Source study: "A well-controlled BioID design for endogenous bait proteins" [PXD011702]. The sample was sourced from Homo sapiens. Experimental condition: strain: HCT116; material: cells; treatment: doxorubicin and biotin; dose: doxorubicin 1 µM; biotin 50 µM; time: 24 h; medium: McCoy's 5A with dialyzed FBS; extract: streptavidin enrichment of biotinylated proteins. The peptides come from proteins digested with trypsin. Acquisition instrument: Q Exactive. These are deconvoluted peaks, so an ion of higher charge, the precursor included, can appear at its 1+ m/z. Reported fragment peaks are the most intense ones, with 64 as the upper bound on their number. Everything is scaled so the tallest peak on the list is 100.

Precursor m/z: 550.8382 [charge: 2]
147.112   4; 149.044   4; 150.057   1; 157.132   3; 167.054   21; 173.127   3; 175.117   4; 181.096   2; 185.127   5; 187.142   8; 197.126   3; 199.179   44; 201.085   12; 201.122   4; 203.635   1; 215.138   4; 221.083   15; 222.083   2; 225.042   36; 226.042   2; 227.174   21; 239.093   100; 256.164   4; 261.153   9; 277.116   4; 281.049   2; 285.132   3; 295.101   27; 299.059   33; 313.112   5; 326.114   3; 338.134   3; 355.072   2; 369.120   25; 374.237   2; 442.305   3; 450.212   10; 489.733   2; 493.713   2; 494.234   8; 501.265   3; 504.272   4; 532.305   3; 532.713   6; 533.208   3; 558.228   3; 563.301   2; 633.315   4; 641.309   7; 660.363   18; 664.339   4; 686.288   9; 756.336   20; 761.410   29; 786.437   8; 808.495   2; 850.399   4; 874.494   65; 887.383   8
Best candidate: IILTGASALNK (confident)
Mods: none
Formula: C49H89N13O15
Monoisotopic mass: 1099.6601 Da
Intensity explained: 30%
Backbone bonds with an ion: 7 of 10
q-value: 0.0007
Observed mass: 1099.662 Da
Residues whose order the peaks leave open: G5-A6, S7-A8
Annotated peaks:
ion	m/z
y1+	147.112
y2+	261.153
y3+	374.237
y5+	532.305
y7+	660.363
y8+	761.410
y9+	874.494
b2+	227.174
a2+	199.179